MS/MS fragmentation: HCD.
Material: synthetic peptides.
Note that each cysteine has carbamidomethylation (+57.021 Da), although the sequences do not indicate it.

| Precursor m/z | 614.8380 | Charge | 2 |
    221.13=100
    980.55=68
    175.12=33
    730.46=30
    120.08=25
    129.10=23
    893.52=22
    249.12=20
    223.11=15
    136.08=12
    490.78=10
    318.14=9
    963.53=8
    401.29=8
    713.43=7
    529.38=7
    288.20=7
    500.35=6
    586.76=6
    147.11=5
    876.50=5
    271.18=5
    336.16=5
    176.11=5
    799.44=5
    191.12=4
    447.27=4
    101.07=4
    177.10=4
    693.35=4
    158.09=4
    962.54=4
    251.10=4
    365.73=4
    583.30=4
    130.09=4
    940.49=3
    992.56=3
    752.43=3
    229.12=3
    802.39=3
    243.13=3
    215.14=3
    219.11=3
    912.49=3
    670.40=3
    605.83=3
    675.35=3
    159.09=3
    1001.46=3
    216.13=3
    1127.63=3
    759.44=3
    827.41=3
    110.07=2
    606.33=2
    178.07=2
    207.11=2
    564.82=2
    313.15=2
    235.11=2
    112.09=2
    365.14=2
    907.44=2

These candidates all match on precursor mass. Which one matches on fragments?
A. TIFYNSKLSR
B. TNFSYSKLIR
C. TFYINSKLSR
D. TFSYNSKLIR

TFSYNSKLIR, listed as D.

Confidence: 99%
Matched peaks:
175.12: y1
288.20: y2
401.29: y3
529.38: y4
730.46: y6
365.73: y6++
893.52: y7
447.27: y7++
980.55: y8
490.78: y8++
1127.63: y9
249.12: b2
336.16: b3
158.09: y1-NH3
271.18: y2-NH3
713.43: y6-NH3
876.50: y7-NH3
962.54: y8-H2O
963.53: y8-NH3
318.14: b3-H2O
221.13: a2
605.83: precursor-H2O++
606.33: precursor-NH3++
207.11: internal FS-CO
216.13: internal SK
223.11: internal SY-CO
235.11: internal FS
251.10: internal SY
365.14: internal SYN
112.09: imm(R-NH3)
120.08: imm(F)
136.08: imm(Y)